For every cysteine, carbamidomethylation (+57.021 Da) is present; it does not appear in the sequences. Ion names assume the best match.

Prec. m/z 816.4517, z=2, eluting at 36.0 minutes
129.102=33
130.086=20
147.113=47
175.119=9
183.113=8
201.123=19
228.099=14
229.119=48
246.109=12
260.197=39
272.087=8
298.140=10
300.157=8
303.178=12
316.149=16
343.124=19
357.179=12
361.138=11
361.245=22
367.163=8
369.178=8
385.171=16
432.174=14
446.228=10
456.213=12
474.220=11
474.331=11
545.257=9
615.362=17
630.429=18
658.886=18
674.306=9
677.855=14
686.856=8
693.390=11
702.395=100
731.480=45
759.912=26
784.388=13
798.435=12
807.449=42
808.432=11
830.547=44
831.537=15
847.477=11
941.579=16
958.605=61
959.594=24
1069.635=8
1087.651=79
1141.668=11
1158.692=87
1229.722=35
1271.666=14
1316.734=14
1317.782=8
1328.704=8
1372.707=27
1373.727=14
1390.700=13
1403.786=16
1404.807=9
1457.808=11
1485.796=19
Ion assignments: 147.11 is y1 +K, 260.20 is y2 +L, 361.25 is y3 +T, 474.33 is y4 +L, 630.43 is y5 +R, 731.48 is y6 +T, 830.55 is y7 +V, 958.61 is y8 +Q, 1087.65 is y9 +E, 1158.69 is y10 +A, 1229.72 is y11 +A, 615.36 is y11(2+), 658.89 is y12(2+) +S, 1403.79 is y13 +S, 702.40 is y13(2+), 759.91 is y14(2+) +D, 229.12 is b2 +LD, 316.15 is b3 +S, 474.22 is b5 +SA, 545.26 is b6 +A, 674.31 is b7 +E, 1271.67 is b12, 1372.71 is b13 +T, 686.86 is b13(2+), 1485.80 is b14 +L, 129.10 is y1-H2O, 130.09 is y1-NH3, 941.58 is y8-NH3, 1069.64 is y9-H2O, 1141.67 is y10-NH3, 693.39 is y13-H2O(2+), 298.14 is b3-H2O, 385.17 is b4-H2O, 456.21 is b5-H2O, 677.86 is b13-H2O(2+), 201.12 is a2, 446.23 is a5, 807.45 is parent-H2O(2+), 228.10 is int SSA-H2O, 246.11 is int SSA, 357.18 is int EQV, 361.14 is int DSSA
Candidates:
1) LDSSAAEQVTRLTLK | secure, 99%
Modified residues: none
Elemental formula: C69H122N20O25
Error: -0.1 ppm
Share of listed intensity explained: 81%
Residues whose order the peaks leave open: none

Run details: Recorded for this sample: run type: standard. Ion dissociation was performed by HCD. Sample: chemically synthesised peptides.